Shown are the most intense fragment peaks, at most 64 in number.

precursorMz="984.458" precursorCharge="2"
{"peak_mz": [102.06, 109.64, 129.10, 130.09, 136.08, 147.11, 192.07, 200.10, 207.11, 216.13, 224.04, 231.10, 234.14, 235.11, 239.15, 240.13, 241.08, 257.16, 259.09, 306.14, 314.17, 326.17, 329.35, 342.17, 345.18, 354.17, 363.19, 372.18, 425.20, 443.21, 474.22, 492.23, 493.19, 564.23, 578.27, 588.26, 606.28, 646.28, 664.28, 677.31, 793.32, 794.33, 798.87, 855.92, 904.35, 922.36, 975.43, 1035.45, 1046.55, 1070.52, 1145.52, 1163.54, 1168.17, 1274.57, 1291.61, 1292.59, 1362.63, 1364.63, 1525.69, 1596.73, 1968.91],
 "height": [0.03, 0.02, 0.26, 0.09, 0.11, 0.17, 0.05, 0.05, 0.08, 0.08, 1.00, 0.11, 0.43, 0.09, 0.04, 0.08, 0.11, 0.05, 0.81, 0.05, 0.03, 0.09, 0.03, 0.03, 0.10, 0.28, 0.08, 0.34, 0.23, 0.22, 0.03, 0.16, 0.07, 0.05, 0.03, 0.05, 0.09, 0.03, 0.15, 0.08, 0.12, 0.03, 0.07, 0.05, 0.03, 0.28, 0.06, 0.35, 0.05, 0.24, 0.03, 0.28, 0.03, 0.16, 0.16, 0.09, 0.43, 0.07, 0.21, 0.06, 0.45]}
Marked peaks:
147.11  y(1) +K
234.14  y(2) +S
363.19  y(3) +E
492.23  y(4) +E
664.28  y(6) +GD
793.32  y(7) +E
922.36  y(8) +E
1035.45  y(9) +I
1163.54  y(10) +K
1291.61  y(11) +Q
1362.63  y(12) +A
1525.69  y(13) +Y
1596.73  y(14) +A
798.87  y(14)^2
259.09  b(2) +EE
372.18  b(3) +I
443.21  b(4) +A
606.28  b(5) +Y
677.31  b(6) +A
1046.55  b(9) +QKI
129.10  y(1)-H2O
130.09  y(1)-NH3
216.13  y(2)-H2O
345.18  y(3)-H2O
474.22  y(4)-H2O
646.28  y(6)-H2O
904.35  y(8)-H2O
1274.57  y(11)-NH3
241.08  b(2)-H2O
354.17  b(3)-H2O
425.20  b(4)-H2O
588.26  b(5)-H2O
102.06  a(1)
231.10  a(2)
200.10  internal AQ
207.11  internal AY-CO
235.11  internal AY
257.16  internal QK
306.14  internal AYA
314.17  internal EIA
136.08  Y immonium
Proposed sequence: EEIAYAQKIEEGDEESK
Confidence in the match: 99%
PTMs: none
Theoretical neutral mass: 1966.9007 Da
Backbone bonds with an ion: 14 of 16
Protein match: RNA polymerase sigma factor SigA (sigA, P06224)
Protein positions: 119-135
Protein's organism: Bacillus subtilis
Order not fixed by the main ion series: G12-D13

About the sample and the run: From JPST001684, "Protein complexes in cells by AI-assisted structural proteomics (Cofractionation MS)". Sample from Bacillus subtilis subsp. subtilis str. 168. Conditions of this sample: strain: 168. Digestion: trypsin. The instrument in this experiment was Q Exactive.